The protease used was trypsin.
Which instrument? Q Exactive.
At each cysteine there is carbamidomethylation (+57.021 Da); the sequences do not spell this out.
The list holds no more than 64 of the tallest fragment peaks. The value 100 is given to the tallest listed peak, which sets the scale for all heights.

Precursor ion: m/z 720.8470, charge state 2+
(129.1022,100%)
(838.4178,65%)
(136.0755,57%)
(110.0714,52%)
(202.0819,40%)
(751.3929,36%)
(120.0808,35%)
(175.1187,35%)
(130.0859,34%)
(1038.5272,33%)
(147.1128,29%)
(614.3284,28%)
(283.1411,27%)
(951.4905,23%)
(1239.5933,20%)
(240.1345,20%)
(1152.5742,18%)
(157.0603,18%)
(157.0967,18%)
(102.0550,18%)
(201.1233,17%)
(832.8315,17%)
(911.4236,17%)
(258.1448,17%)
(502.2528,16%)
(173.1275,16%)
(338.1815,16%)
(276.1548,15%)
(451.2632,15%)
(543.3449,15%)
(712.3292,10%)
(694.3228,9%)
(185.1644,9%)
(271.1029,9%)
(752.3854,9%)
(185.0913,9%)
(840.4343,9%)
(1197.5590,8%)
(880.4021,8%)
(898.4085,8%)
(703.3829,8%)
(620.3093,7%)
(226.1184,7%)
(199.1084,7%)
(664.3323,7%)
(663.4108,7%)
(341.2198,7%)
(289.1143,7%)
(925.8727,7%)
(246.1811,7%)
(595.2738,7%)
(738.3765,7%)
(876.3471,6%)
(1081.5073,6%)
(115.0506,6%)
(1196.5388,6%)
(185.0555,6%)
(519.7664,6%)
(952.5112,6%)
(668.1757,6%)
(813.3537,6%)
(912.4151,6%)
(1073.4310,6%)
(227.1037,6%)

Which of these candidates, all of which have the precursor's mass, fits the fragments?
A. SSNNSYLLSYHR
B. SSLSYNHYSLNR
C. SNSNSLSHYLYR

Selected: C, SNSNSLSHYLYR. How many b and y ions does each candidate match? 6 for A, 1 for B and 14 for C.

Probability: 0.99
Peak identities: 838.4178 = y6, 136.0755 = imm Y, 110.0714 = imm H, 202.0819 = b2, 751.3929 = y5, 175.1187 = y1, 1038.5272 = y8, 614.3284 = y4, 951.4905 = y7, 1239.5933 = y10, 1152.5742 = y9, 338.1815 = y2, 451.2632 = y3, 712.3292 = precursor-NH3^2+, 271.1029 = b3-H2O, 620.3093 = y10^2+, 289.1143 = b3, 185.0555 = b2-NH3, 519.7664 = y8^2+
Likely co-fragmented peptide: ISTDALHCPTVVK/2 at m/z 720.88, with 147.1128 = y1, 201.1233 = b2, 246.1811 = y2, 543.3449 = y5, 703.3829 = y6, 738.3765 = b7, 840.4343 = y7, 898.4085 = b8